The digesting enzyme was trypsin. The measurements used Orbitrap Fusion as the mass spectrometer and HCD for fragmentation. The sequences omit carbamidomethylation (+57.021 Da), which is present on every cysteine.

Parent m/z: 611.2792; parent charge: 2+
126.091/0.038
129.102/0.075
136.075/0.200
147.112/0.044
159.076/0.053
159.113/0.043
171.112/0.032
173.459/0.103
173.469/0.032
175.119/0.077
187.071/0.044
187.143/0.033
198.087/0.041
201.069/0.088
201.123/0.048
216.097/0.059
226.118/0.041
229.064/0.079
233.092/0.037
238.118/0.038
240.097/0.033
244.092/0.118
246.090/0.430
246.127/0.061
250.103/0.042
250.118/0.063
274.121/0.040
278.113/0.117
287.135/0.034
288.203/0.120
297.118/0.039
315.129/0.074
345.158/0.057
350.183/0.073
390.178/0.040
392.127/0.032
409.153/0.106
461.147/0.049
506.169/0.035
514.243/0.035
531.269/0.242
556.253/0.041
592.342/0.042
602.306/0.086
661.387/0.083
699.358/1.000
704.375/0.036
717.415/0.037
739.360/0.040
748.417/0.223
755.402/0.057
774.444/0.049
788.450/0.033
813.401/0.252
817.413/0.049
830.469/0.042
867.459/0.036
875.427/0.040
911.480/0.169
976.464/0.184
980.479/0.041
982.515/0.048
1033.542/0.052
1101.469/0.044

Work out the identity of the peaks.
136.075 [imm Y]; 175.119 [y1]; 226.118 [int. PQ]; 229.064 [b2-NH3]; 246.090 [b2]; 250.118 [int. NY-CO]; 278.113 [int. NY]; 350.183 [y6 2+]; 392.127 [b3-NH3]; 409.153 [b3]; 506.169 [b4-NH3]; 514.243 [y4-NH3]; 531.269 [y4]; 602.306 [y5]; 699.358 [y6]; 813.401 [y7]; 976.464 [y8]

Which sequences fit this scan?
MNYNPAPQMR, probability 0.99

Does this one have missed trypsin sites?
Zero.

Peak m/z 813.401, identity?
Assignment for m/z 813.401: y7, i.e. the last 7 residues (NPAPQMR), charge 1+.